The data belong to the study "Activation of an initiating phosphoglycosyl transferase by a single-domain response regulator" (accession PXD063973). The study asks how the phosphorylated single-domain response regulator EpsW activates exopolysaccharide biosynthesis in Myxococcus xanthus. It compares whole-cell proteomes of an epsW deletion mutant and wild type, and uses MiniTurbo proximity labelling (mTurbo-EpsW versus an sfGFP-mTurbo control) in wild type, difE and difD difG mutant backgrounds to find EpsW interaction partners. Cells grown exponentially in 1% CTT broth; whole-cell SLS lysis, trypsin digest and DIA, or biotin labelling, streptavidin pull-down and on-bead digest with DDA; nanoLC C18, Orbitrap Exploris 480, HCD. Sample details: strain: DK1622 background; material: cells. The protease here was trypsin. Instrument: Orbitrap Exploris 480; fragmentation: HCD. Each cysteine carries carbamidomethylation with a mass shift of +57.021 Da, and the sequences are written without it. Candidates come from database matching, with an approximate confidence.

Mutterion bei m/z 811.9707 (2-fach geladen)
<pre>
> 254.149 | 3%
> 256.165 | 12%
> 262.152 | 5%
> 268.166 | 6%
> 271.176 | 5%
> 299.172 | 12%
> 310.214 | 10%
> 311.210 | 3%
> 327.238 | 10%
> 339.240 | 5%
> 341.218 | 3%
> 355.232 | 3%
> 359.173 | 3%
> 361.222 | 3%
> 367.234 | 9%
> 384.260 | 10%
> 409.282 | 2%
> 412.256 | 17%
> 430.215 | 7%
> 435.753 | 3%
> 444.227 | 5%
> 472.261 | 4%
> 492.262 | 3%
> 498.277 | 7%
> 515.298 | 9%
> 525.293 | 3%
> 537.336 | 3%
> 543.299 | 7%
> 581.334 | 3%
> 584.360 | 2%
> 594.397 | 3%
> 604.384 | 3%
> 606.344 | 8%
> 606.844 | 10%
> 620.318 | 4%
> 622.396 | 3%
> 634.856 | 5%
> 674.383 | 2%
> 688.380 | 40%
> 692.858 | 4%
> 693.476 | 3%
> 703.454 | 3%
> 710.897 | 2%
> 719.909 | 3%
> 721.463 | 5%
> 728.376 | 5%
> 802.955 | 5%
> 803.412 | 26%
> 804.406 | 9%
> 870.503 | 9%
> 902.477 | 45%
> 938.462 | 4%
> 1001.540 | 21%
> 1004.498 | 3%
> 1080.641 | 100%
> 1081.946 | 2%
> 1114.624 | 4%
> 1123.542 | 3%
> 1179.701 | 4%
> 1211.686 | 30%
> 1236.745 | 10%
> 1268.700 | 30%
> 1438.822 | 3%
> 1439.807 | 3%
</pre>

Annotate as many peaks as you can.
262.152 y2; 268.166 internal LGP; 310.214 internal PLV; 327.238 a4; 341.218 internal LGLG; 355.232 b4; 361.222 y3; 367.234 internal GPLV; 384.260 a5; 409.282 internal PLVV; 412.256 b5; 492.262 y4; 594.397 a7; 604.384 b7-H2O; 606.344 y11++; 606.844 y11++ isotope; 622.396 b7; 634.856 y12++; 688.380 y6; 703.454 b8-H2O; 710.897 y14-H2O++; 719.909 y14++; 721.463 b8; 802.955 precursor-H2O++; 803.412 y7; 902.477 y8; 1001.540 y9; 1114.624 y10; 1211.686 y11; 1268.700 y12; 1438.822 y14

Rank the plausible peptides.
ALGLGPLVVDPVMVSR [99%]

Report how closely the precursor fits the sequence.
The calculated m/z equals 811.9686; accordingly, the error equals +2.6 ppm.